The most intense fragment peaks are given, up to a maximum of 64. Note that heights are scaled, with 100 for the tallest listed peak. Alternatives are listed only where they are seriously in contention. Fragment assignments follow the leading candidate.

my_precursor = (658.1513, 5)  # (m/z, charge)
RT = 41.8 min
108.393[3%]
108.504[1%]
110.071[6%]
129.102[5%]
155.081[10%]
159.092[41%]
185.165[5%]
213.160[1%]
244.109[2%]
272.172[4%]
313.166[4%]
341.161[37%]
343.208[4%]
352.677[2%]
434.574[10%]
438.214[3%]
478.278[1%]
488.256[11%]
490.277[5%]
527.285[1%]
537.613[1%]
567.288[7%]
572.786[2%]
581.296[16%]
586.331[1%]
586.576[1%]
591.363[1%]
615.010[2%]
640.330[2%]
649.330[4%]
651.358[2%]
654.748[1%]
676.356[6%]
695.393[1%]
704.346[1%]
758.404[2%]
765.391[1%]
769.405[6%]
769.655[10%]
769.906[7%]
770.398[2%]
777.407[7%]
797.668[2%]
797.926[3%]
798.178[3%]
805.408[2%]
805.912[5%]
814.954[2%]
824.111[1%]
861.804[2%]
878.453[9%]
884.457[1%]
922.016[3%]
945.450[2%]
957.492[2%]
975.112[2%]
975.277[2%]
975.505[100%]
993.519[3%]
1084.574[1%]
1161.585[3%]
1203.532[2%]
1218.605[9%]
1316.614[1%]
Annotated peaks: 110.071 -> H immonium | 185.165 -> a(2) | 213.160 -> b(2) | 352.677 -> y(6) 2+ | 434.574 -> y(12) 3+ | 567.288 -> y(5) | 615.010 -> y(17) 3+ | 651.358 -> y(12) 2+ | 654.748 -> prec-NH3 5+ | 704.346 -> y(6) | 758.404 -> y(14) 2+ | 814.954 -> y(15) 2+ | 824.111 -> b(23) 3+ | 861.804 -> b(24) 3+ | 922.016 -> y(17) 2+ | 945.450 -> b(9) | 975.505 -> b(27) 3+ | 993.519 -> b(18) 2+ | 1203.532 -> b(11) | 1316.614 -> b(12)
Peptide: VISGRDMADEELKTLIVDGRTGILHGFTSR
Conf.: 90%
Elemental formula: C141H236N42O46S; Precursor mass error: +1.9 ppm; Explained intensity: 39%; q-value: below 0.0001; Source protein: DNA topoisomerase (Amuc_0898, B2UQJ6); Residues: 664-693; Species: Akkermansia muciniphila; Stretches of unproven order: V1-I2, S3-D9, T14-L15, V17-D18, G19-I23, G26-F27, T28-R30
Looks chimeric with: NIHILADQNPDEALSIMDSYLKK, charge 4, m/z 657.84; its peaks: 478.278 -> b(4) | 591.363 -> b(5) | 884.457 -> y(7) | 1084.574 -> y(9)

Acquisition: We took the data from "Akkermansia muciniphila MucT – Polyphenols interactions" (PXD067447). Taxon: Akkermansia muciniphila ATCC BAA-835. Experimental condition: strain: MucT (ATCC BAA-835); material: cells; medium: basal medium; treatment: vehicle control; time: 21 h. Proteins were cut into peptides with trypsin. Peptides were fragmented with HCD and the spectra were recorded on Orbitrap Exploris 480.